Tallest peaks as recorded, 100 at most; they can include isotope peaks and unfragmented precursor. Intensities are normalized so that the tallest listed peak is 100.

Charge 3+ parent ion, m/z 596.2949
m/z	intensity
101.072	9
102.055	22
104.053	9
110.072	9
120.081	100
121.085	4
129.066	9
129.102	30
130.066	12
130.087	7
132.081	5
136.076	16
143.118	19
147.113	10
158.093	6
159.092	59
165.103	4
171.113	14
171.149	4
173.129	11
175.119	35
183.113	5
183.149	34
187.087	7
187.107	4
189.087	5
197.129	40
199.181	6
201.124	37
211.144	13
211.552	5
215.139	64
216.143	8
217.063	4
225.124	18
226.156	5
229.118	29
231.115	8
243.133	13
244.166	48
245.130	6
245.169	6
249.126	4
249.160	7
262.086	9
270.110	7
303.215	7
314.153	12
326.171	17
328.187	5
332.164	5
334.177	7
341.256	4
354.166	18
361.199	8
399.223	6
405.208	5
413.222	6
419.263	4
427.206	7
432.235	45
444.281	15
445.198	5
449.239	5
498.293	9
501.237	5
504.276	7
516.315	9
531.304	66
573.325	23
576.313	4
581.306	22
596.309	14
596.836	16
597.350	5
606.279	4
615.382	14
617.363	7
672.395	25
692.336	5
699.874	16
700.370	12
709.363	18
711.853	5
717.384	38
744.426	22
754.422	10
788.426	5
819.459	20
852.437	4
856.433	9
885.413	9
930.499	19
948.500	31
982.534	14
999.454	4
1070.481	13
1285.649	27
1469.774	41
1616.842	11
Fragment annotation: y1 +R = 175.119, y2 +W = 361.199, y3 +A = 432.235, y4 +V = 531.304, y5 +W = 717.384, y6 +A = 788.426, b3 +KIV = 341.256, b9 = 885.413, b10 +N = 999.454, y1-17 = 158.093, imm. M = 104.053, imm. W = 159.092
Best hit: KIVSDGN[Ammonia-loss]GMNAWVAWR
Confidence: 65%
Also possible: none of these, 35%

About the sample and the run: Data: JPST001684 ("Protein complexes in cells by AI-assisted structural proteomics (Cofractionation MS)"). The biological material was derived from Bacillus subtilis subsp. subtilis str. 168. Conditions of this sample: strain: 168. Protease used: trypsin. Instrument of acquisition: Q Exactive.